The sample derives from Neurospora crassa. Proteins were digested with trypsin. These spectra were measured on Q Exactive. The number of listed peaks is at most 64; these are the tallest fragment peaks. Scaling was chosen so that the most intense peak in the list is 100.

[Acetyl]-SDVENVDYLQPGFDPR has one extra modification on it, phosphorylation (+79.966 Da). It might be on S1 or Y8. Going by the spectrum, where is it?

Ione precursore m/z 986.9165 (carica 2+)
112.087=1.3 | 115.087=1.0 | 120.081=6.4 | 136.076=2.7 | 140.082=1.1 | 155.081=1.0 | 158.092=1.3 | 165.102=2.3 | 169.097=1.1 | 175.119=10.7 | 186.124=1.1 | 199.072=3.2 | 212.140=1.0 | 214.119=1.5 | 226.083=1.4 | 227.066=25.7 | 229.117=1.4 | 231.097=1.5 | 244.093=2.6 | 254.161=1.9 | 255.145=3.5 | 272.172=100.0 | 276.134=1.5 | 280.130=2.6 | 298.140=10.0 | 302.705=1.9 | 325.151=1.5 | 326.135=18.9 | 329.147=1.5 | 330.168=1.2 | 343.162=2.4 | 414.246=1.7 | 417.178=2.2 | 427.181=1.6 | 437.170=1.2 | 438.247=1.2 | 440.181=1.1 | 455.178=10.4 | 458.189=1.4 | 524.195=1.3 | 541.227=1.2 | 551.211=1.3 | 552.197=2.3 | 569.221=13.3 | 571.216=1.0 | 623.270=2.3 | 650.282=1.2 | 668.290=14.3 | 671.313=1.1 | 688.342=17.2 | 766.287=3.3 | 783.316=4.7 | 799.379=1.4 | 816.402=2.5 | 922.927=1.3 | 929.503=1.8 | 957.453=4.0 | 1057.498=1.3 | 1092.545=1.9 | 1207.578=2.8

The ion evidence from y9 at 1092.545 and y10 at 1207.578 matches a modified S1 and not a modification on Y8. The modification resides on S1; written in full, [Acetyl]-S[Phospho]DVENVDYLQPGFDPR.

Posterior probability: 99%
Explained peaks: y1 (175.12), y2 (272.17), y6 (688.34), y7 (816.40), y9 (1092.55), y10 (1207.58), y1-NH3 (158.09), y2-H2O (254.16), y2-NH3 (255.15), y6-NH3 (671.31), y7-NH3 (799.38), b2-H3PO4 (227.07), b3-H3PO4 (326.14), b4-H3PO4 (455.18), b5-H3PO4 (569.22), b6-H3PO4 (668.29), b7-H3PO4 (783.32), internal PG (155.08), internal NV-CO (186.12), internal NV (214.12), internal EN-H2O (226.08), internal VE (229.12), internal EN (244.09), internal VEN-H2O (325.15), internal NVD (329.15), internal VEN (343.16), internal PGFD (417.18), internal DVEN (458.19), immonium R-NH3 (112.09), immonium F (120.08), immonium Y (136.08)